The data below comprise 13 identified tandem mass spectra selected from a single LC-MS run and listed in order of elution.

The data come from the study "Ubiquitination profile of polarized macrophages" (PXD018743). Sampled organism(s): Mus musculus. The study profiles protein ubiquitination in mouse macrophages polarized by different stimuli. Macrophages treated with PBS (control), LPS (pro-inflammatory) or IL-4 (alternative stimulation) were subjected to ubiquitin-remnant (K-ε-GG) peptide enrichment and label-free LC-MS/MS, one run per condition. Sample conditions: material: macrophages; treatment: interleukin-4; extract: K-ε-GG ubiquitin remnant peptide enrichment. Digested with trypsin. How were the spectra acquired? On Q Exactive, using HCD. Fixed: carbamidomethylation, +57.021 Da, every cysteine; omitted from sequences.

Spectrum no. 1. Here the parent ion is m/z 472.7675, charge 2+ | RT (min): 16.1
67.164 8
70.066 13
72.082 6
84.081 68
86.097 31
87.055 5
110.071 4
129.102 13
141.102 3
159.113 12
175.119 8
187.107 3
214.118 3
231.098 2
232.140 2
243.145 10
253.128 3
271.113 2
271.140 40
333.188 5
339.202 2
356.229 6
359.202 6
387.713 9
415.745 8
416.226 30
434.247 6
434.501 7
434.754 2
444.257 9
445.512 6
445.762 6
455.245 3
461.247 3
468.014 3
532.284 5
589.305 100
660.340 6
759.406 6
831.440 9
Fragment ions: immonium L/I at 86.097, y1 at 175.119, y2 at 232.140, y3 at 333.188, b2-NH3 at 339.202, b2 at 356.229, y7++ at 416.226, y4 at 461.247, y5 at 532.284, y6 at 589.305, y7 at 831.440
Candidate: LK(+114.04)GAQTGR
Reliability: confident, 99%
Alternative assignments: none

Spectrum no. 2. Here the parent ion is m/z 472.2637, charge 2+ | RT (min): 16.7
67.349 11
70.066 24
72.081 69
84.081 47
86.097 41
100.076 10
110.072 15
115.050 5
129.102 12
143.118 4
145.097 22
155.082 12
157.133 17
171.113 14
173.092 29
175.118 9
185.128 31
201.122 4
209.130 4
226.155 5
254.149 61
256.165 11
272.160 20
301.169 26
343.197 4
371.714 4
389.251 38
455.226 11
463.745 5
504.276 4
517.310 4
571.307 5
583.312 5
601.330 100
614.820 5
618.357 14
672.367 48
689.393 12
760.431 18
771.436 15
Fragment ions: immonium P at 70.066, immonium V at 72.081, immonium K-NH3 at 84.081, y1-H2O at 129.102, int(VA-CO) at 143.118, a2 at 145.097, b2-H2O at 155.082, int(VA) at 171.113, b2 at 173.092, int(TV) at 201.122, b3-H2O at 254.149, b3 at 272.160, y4++ at 301.169, b4 at 343.197, y2 at 389.251, int(PDK(+114.04)) at 455.226, y3 at 504.276, y4 at 601.330, y5 at 672.367, y6 at 771.436
Candidate: ATVAPDK(+114.04)K
Reliability: confident, 98%
Alternative assignments: none

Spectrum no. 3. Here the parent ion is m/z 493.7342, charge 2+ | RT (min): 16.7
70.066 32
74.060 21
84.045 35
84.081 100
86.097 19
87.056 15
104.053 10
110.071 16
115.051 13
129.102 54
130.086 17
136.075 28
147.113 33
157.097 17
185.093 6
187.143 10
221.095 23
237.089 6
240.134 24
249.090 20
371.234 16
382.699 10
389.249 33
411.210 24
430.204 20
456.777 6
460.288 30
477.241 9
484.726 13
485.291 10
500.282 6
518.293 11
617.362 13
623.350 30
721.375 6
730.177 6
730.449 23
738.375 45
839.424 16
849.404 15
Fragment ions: immonium T at 74.060, immonium K-NH3 at 84.081, immonium M at 104.053, y1-H2O at 129.102, y1-NH3 at 130.086, immonium Y at 136.075, y1 at 147.113, b2-CH4SO at 185.093, a2 at 221.095, b2 at 249.090, y2 at 389.249, y6-H2O++ at 411.210, y3 at 460.288, int(YAK(+114.04)) at 477.241, precursor-H2O++ at 484.726, y4 at 623.350, y5 at 738.375, y6 at 839.424
Candidate: M(+15.99)TDYAK(+114.04)K
Reliability: confident, 99%
Alternative assignments: none

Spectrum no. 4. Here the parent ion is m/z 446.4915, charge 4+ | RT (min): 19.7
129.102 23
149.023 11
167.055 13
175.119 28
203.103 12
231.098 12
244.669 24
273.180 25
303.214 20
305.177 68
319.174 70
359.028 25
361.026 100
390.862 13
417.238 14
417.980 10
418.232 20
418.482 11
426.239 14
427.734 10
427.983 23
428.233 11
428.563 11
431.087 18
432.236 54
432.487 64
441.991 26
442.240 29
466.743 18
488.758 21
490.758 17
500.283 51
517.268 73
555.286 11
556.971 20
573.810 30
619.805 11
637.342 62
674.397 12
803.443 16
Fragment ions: y1 at 175.119, int(TE-CO) at 203.103, int(TE) at 231.098, y3++ at 273.180, y2 at 303.214, b5++ at 319.174, b7-H2O++ at 417.238, b7++ at 426.239, y9+++ at 428.563, precursor-H2O++++ at 441.991, precursor-NH3++++ at 442.240, y6++ at 466.743, b8++ at 490.758, b4 at 500.283, y7++ at 517.268, b9++ at 555.286, y8++ at 573.810, b10++ at 619.805, b5 at 637.342, y4 at 674.397, y5 at 803.443
Candidate: IRTEHLTEEEK(+114.04)KR
Reliability: probable, 95%
Alternative assignments: none

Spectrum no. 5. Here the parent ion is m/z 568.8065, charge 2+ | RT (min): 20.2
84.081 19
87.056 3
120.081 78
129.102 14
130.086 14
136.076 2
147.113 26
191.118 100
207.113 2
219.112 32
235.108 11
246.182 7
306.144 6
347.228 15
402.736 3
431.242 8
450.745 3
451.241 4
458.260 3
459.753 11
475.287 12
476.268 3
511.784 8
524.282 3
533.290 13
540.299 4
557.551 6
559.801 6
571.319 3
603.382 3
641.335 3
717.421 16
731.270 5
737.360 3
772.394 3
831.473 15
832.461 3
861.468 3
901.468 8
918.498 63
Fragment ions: immonium K-NH3 at 84.081, immonium N at 87.056, immonium F at 120.081, y1-H2O at 129.102, y1-NH3 at 130.086, y1 at 147.113, a2 at 191.118, int(FS-CO) at 207.113, b2 at 219.112, int(FS) at 235.108, y2 at 246.182, b3 at 306.144, y3 at 347.228, y7-H2O++ at 450.745, y7-NH3++ at 451.241, y4-NH3 at 458.260, y7++ at 459.753, y4 at 475.287, y8-H2O++ at 524.282, y8++ at 533.290, precursor-H2O++ at 559.801, int(K(+114.04)QTV) at 571.319, y5 at 717.421, y6 at 831.473, y7-NH3 at 901.468, y7 at 918.498
Candidate: AFSNK(+114.04)QTVK
Reliability: confident, 99%
Alternative assignments: none

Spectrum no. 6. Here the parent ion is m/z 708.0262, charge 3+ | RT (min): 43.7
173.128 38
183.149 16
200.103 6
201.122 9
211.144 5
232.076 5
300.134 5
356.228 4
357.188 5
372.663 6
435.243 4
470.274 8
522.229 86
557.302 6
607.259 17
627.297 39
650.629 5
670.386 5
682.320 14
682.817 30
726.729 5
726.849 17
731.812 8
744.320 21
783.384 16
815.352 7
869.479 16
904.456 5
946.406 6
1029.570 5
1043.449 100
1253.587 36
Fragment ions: a2 at 173.128, int(PL-CO) at 183.149, int(AQ) at 200.103, b2 at 201.122, int(PL) at 211.144, int(CA) at 232.076, int(PMA) at 300.134, int(K(+114.04)L) at 356.228, int(NK(+114.04)) at 357.188, y6++ at 372.663, b7++ at 435.243, int(LNK(+114.04)) at 470.274, y9++ at 522.229, b4 at 557.302, y5 at 607.259, y11++ at 627.297, b5 at 670.386, y12-H2O++ at 682.320, y12-NH3++ at 682.817, y13++ at 726.849, y6 at 744.320, y14++ at 783.384, y7 at 815.352, b7 at 869.479, y15++ at 904.456, y8 at 946.406, y9 at 1043.449, y11 at 1253.587
Candidate: SLNK(+114.04)LAQPLPMAHCANSR
Reliability: confident, 99%
Alternative assignments: none

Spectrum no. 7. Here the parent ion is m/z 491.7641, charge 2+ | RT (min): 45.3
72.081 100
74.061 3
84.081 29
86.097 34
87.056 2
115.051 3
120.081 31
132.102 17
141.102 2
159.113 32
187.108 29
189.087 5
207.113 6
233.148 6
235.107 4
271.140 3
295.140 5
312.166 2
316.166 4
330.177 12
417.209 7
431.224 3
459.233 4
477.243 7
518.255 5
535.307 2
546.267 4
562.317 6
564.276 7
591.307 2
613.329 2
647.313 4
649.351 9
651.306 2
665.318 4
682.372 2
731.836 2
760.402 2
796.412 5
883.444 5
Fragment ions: immonium V at 72.081, immonium T at 74.061, immonium L/I at 86.097, immonium F at 120.081, y1 at 132.102, a2 at 159.113, b2 at 187.108, int(ST) at 189.087, int(SF-CO) at 207.113, y2 at 233.148, int(SF) at 235.107, int(SK(+114.04)-H2O) at 312.166, b3-H2O at 316.166, int(SK(+114.04)) at 330.177, b7-H2O++ at 417.209, int(K(+114.04)ST) at 431.224, int(FSK(+114.04)-H2O) at 459.233, int(FSK(+114.04)) at 477.243, int(SK(+114.04)ST) at 518.255, y4 at 562.317, int(SFSK(+114.04)) at 564.276, y5 at 649.351, y6 at 796.412, y7 at 883.444
Candidate: VSFSK(+114.04)STI
Reliability: confident, 99%
Alternative assignments: none

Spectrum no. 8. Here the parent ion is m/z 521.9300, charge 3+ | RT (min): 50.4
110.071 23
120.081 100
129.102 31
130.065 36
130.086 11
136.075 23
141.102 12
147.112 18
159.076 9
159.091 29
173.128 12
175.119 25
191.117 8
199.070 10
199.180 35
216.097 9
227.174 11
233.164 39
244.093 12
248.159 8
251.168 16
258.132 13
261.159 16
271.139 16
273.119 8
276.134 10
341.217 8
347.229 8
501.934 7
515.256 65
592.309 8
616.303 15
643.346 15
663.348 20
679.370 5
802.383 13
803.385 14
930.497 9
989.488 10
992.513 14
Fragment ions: y1-H2O at 129.102, y1-NH3 at 130.086, y1 at 147.112, a2 at 216.097, b2 at 244.093, y3 at 347.229, y5 at 592.309, y6 at 663.348, y8 at 992.513
Candidate: NEASAVSK(+114.04)AMNSIK
Reliability: probable, 90%
Alternative assignments: none

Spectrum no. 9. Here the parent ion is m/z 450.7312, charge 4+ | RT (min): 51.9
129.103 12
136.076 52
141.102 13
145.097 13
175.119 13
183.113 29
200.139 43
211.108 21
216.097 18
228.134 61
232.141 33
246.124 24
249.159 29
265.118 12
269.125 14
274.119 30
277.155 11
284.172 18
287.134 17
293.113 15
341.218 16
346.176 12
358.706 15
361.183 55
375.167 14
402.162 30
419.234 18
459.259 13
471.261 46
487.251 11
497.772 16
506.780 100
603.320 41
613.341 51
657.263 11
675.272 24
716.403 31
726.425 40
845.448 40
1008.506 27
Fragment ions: y1-H2O at 129.103, a2 at 246.124, int(TAN-H2O) at 269.125, b2 at 274.119, y2 at 284.172, int(TAN) at 287.134, b3 at 375.167, int(TAND) at 402.162, y6-NH3++ at 419.234, y7++ at 471.261, y8-H2O++ at 497.772, y8++ at 506.780, y4 at 613.341, b6-H2O at 657.263, b6 at 675.272, y5 at 726.425
Candidate: SWTANDIASQISK(+114.04)HK
Reliability: confident, 99%
Alternative assignments: none

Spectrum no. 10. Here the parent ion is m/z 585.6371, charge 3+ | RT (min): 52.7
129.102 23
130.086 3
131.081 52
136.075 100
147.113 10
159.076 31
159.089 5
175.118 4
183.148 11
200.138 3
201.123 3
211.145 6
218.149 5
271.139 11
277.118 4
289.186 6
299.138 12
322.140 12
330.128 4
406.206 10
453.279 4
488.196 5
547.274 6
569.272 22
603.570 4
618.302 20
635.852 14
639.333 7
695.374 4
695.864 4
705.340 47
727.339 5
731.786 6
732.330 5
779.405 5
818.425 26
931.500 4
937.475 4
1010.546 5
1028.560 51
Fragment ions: y1-H2O at 129.102, y1-NH3 at 130.086, a2 at 131.081, immonium Y at 136.075, y1 at 147.113, b2 at 159.076, int(PL-CO) at 183.148, y2-H2O at 200.138, y2-NH3 at 201.123, int(PL) at 211.145, y2 at 218.149, y3 at 289.186, b3 at 322.140, int(AEE) at 330.128, int(YK(+114.04)) at 406.206, int(K(+114.04)PL) at 453.279, y5 at 547.274, int(YYK(+114.04)) at 569.272, y6 at 618.302, y11++ at 635.852, y7 at 705.340, b5 at 727.339, y8 at 818.425, y9 at 931.500, b7 at 937.475, y10-H2O at 1010.546, y10 at 1028.560
Candidate: SAYYK(+114.04)PLLSAEEAAK
Reliability: confident, 99%
Alternative assignments: none

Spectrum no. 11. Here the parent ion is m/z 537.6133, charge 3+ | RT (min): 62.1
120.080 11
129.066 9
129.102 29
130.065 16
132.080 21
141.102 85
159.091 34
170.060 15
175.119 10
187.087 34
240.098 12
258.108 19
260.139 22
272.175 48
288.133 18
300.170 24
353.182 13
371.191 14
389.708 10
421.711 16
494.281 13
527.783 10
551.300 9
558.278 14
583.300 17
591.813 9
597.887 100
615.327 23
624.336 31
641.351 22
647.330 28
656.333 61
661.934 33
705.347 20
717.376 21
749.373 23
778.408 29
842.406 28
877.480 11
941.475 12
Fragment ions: immonium F at 120.080, immonium W at 159.091, y1 at 175.119, a2 at 272.175, b2 at 300.170, y5++ at 353.182, int(EQL) at 371.191, y6-CH4SO++ at 389.708, y6++ at 421.711, y4-CH4SO at 494.281, y8++ at 527.783, y4 at 558.278, y9-NH3++ at 583.300, y9++ at 591.813, y10-CH4SO++ at 624.336, y5-CH4SO at 641.351, y10-H2O++ at 647.330, y10++ at 656.333, y5 at 705.347, y11-CH4SO++ at 717.376, y11++ at 749.373, y6-CH4SO at 778.408, y6 at 842.406, y7-CH4SO at 877.480, y7 at 941.475
Candidate: LWEQLVHFHVM(+15.99)R
Reliability: confident, 99%
Alternative assignments: none

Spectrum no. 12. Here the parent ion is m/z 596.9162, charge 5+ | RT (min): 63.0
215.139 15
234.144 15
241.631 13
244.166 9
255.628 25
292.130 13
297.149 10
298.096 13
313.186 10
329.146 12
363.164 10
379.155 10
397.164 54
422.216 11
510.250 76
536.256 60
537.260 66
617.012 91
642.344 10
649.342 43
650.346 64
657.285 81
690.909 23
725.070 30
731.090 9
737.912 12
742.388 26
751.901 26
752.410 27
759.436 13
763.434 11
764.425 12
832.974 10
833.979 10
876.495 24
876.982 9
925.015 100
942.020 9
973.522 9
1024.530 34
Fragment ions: y2 at 234.144, b4++ at 255.628, int(YQ) at 292.130, b2 at 298.096, int(QAL) at 313.186, b5++ at 329.146, int(YQA) at 363.164, b3-H2O at 379.155, b3 at 397.164, b4 at 510.250, y16+++ at 617.012, b5 at 657.285, y12++ at 690.909, y13++ at 759.436, y14++ at 832.974, y15++ at 876.495, y16++ at 925.015
Candidate: HCVLM(+15.99)YQALPSFHAIFRPHQALLSK
Reliability: probable, 90%
Alternative assignments: none

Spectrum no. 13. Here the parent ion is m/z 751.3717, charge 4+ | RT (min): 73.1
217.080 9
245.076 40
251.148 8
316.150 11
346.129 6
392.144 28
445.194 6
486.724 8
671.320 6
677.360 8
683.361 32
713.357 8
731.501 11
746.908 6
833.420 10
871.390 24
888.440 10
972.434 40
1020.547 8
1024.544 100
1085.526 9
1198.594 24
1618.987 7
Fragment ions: int(SE) at 217.080, int(DE) at 245.076, b3 at 316.150, int(DEF) at 392.144, b4 at 445.194, y8++ at 486.724, y5 at 671.320, y17+++ at 683.361, y7 at 871.390, y8 at 972.434, y17++ at 1024.544, y9 at 1085.526, y10 at 1198.594
Candidate: SIDEFFSEPPSK(+114.04)NLVLLTAEEHTER
Reliability: probable, 90%
Alternative assignments: none